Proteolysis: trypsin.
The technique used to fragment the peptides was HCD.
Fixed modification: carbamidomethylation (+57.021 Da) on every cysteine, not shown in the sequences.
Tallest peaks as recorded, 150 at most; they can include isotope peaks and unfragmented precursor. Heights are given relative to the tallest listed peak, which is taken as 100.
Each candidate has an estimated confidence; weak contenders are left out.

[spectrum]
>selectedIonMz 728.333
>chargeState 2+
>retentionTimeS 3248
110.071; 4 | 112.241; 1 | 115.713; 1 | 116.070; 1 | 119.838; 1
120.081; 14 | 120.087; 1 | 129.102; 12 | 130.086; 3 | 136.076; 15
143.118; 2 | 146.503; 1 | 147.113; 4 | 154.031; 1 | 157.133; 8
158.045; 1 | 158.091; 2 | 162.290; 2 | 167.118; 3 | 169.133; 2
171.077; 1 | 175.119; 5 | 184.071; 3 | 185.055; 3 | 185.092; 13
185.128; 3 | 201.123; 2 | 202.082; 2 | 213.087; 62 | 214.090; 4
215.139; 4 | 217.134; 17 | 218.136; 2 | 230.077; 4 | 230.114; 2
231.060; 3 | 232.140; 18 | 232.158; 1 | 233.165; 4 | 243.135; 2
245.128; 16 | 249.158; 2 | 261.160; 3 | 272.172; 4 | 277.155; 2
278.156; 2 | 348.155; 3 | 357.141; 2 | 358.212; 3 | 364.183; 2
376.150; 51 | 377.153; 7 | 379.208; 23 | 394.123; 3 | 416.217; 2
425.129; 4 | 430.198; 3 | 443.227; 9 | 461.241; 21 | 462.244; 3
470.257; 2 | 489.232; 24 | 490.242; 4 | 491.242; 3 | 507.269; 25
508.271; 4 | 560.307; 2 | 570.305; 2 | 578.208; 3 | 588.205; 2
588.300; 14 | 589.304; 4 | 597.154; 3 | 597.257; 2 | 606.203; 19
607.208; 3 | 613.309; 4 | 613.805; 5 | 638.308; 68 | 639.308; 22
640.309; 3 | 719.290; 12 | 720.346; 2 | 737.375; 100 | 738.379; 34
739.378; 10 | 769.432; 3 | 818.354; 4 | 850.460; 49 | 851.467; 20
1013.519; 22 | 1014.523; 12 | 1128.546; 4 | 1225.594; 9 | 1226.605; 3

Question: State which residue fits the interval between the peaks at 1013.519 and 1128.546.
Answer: Delta = 115.027; match: aspartate (D) (residue mass 115.027).

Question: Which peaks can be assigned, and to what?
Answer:
175.12: y1 +R
232.14: y2 +G
379.21: y3 +F
507.27: y4 +Q
638.31: y5 +M
737.38: y6 +V
850.46: y7 +I
1013.52: y8 +Y
1128.55: y9 +D
1225.59: y10 +P
613.31: y10(2+)
231.06: b2 +N[Deamidated]D
606.20: b5 +PDY
719.29: b6 +I
818.35: b7 +V
158.09: y1-NH3
490.24: y4-NH3
720.35: y6-NH3
425.13: b4-H2O
578.21: a5
185.09: internal DP-CO
213.09: internal DP
249.16: internal YI-CO
277.16: internal YI
376.15: internal PDY
489.23: internal PDYI
588.30: internal PDYIV
120.08: F immonium
136.08: Y immonium
214.09: internal DP M+1
377.15: internal PDY M+1
508.27: y4 M+1
589.30: internal PDYIV M+1
607.21: b5 M+1
639.31: y5 M+1
640.31: y5 M+2
738.38: y6 M+1
739.38: y6 M+2
851.47: y7 M+1
1014.52: y8 M+1
1226.61: y10 M+1

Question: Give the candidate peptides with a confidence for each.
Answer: N[Deamidated]DPDYIVMQFGR (prob. 0.99)

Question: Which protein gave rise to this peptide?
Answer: Tubby-related protein 3 (TULP3, O75386), residues 397 to 408 (not unique: other genes encoding it, 1).